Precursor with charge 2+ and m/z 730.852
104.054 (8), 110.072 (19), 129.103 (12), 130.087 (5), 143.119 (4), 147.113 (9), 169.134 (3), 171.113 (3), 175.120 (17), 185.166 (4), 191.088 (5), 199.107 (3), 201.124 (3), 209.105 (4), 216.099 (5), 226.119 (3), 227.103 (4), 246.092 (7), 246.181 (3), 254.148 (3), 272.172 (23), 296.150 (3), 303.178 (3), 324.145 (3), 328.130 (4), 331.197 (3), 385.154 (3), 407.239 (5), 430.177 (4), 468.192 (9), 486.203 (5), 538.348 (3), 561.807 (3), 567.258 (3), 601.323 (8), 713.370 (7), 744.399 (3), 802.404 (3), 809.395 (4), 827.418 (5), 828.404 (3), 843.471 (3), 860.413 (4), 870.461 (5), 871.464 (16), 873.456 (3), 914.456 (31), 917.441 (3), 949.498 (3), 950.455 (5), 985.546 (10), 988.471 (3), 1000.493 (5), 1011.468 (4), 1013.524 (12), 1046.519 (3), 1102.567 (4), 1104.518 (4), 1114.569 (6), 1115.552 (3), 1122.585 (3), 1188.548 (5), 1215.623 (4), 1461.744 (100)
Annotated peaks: 914.456 (y7) | 110.072 (immonium H) | 175.120 (y1) | 1013.524 (y8) | 104.054 (immonium M) | 246.092 (b2) | 1114.569 (y9) | 827.418 (y6) | 1215.623 (y10) | 430.177 (b4-H2O) | 538.348 (y4)
Candidates:
- MNTTVSC(cam)ELHLR - 99%
Mods: carbamidomethylation on C7
Molecular formula: C59H101N19O20S2
Calculated mass: 1459.6912 Da
Bonds covered: 7 of 11
Measured neutral mass: 1459.689 Da

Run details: Sample source (organism): Streptomyces rimosus subsp. rimosus. The sample: material: cells. The protease used was trypsin. Mass spectrometer used: Q Exactive HF. The software merged each recognised isotope cluster into one peak at charge 1.